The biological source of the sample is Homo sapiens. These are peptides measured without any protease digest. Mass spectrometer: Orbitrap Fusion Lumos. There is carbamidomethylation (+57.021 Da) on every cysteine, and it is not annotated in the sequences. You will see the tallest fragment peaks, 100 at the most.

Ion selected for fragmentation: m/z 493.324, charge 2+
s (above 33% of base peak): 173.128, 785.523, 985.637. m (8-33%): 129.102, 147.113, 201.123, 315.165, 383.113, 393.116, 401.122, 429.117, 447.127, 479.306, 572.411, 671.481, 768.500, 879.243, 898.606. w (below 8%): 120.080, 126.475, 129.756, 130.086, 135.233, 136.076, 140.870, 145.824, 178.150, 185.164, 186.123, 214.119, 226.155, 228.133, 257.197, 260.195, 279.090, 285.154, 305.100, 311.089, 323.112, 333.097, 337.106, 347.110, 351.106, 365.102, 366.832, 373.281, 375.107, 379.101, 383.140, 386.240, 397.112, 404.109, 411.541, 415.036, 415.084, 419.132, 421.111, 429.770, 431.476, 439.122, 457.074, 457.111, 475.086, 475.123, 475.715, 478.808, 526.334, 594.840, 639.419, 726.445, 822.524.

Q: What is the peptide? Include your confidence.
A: SLNVAKLLK
ID confidence: 99%

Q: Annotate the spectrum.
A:
147.11: y1
260.20: y2
373.28: y3
572.41: y5
671.48: y6
785.52: y7
898.61: y8
201.12: b2
315.17: b3
726.45: b7
129.10: y1-H2O
130.09: y1-NH3
768.50: y7-NH3
173.13: a2
985.64: p
186.12: int NV-CO
214.12: int NV
228.13: int LN
285.15: int NVA

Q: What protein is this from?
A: Exocyst complex component 3 (EXOC3, O60645), residues 737 to 745.